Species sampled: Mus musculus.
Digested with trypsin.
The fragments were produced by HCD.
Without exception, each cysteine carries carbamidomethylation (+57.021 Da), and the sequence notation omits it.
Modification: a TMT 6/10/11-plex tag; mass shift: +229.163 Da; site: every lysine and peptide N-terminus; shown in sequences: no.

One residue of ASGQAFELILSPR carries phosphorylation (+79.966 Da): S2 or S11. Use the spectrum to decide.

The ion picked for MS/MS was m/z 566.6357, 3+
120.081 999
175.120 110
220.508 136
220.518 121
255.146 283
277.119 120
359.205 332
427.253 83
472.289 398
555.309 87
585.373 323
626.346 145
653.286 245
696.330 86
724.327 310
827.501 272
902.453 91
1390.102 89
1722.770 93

Fits S2, not S11: y3+ at 359.205, y4+ at 472.289 and y5+ at 585.373. The modified site is S2, giving AS[Phospho]GQAFELILSPR.

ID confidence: 0.99
Peak assignments:
Imm-F: 120.081
y1+: 175.120
y2-NH3+: 255.146
internal FE: 277.119
y3+: 359.205
b3-H3PO4+: 427.253
y4+: 472.289
b4-H3PO4+: 555.309
y5+: 585.373
b5-H3PO4+: 626.346
b4+: 653.286
a5+: 696.330
b5+: 724.327
y7+: 827.501
b7-H3PO4+: 902.453